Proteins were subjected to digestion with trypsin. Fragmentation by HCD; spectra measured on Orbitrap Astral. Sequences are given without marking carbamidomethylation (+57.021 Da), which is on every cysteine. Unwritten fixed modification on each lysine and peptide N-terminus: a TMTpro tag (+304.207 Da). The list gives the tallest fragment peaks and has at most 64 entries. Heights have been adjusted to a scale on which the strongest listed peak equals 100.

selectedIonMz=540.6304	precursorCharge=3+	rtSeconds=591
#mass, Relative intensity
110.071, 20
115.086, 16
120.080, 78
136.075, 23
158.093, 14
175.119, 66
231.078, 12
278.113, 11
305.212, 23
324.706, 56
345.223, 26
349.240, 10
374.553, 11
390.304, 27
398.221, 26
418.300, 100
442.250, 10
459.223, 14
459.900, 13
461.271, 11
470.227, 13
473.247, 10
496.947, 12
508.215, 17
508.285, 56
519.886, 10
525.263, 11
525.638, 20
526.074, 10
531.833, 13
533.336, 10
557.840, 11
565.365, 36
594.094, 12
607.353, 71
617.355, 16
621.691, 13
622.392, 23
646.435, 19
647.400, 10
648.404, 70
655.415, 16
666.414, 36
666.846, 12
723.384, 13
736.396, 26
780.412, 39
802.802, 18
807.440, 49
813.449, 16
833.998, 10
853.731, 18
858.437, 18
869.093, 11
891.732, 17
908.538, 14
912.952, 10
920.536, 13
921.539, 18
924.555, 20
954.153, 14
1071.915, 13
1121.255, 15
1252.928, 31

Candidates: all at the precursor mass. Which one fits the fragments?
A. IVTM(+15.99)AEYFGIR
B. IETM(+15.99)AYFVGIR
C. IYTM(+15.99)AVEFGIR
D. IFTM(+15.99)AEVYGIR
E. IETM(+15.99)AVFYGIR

Option D: IFTM(+15.99)AEVYGIR.

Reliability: 99%
Fragment annotation: 120.080 is imm(F) | 136.075 is imm(Y) | 158.093 is y1-NH3 | 175.119 is y1 | 305.212 is whole tag | 345.223 is y3 | 390.304 is a1 | 418.300 is b1 | 508.285 is y4 | 565.365 is b2 | 607.353 is y5 | 648.404 is b3-H2O | 666.414 is b3 | 736.396 is y6 | 807.440 is y7 | 813.449 is b4